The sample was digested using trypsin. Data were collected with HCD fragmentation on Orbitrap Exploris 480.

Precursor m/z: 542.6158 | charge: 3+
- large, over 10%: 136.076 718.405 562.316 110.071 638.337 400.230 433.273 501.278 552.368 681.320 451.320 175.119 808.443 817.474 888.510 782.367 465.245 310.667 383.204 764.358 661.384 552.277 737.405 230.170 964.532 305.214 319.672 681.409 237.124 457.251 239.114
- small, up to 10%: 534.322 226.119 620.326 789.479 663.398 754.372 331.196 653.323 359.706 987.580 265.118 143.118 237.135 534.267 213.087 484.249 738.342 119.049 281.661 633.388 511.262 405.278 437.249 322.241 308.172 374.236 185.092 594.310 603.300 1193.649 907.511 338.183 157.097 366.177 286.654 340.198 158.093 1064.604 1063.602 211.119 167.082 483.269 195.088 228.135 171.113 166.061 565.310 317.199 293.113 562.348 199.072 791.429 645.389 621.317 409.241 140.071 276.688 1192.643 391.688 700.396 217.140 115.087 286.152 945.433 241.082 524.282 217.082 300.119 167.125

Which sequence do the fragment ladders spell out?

In neutral form, the 3+ precursor at m/z 542.6158 has a mass of 1624.826 Da.

y ladder, read from the C-terminal end, beginning with water plus a proton (19.018):
y1 451.320: +432.302 = K(+304.21)
y2 552.368: +101.048 = T
y3 681.409: +129.041 = E
Last y ion to whole peptide (MH+): 944.42 = a stretch that the mass alone does not identify

b series (read from the N-terminus; start 1.007, a proton):
b1 465.245: +464.238 = C(+57.02) with the terminal +304.21
b2 552.277: +87.032 = S
b3 681.320: +129.043 = E
b4 782.367: +101.047 = T
b5 945.433: +163.066 = Y
Gap between the last b ion and the whole peptide (MH+, less water): 662.39 = a stretch that the mass alone does not identify

Sequence matched: [+304.2071]-C[+57.0215]SETYETK[+304.2071] (theoretical mass 1624.826 Da).

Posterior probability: 0.99
Fragment assignments: [(136.076, "imm(Y)"), (276.688, "y2++"), (305.214, "intact tag"), (437.249, "a1"), (451.320, "y1"), (465.245, "b1"), (524.282, "a2"), (534.267, "b2-H2O"), (552.277, "b2"), (552.368, "y2"), (653.323, "a3"), (663.398, "y3-H2O"), (681.320, "b3"), (681.409, "y3"), (754.372, "a4"), (764.358, "b4-H2O"), (782.367, "b4"), (945.433, "b5")]
Another precursor seems to contribute: [+304.2071]-QEVGVAVHTPQR, 3+, precursor 542.31. Ions: y1 175.119, y3 400.230, y4 501.278, b2 562.316, y5 638.337, b3 661.384, b4 718.405, y6 737.405, y7 808.443, b5 817.474, b6 888.510, y8 907.511, y9 964.532, b7 987.580, y10 1063.602, y11 1192.643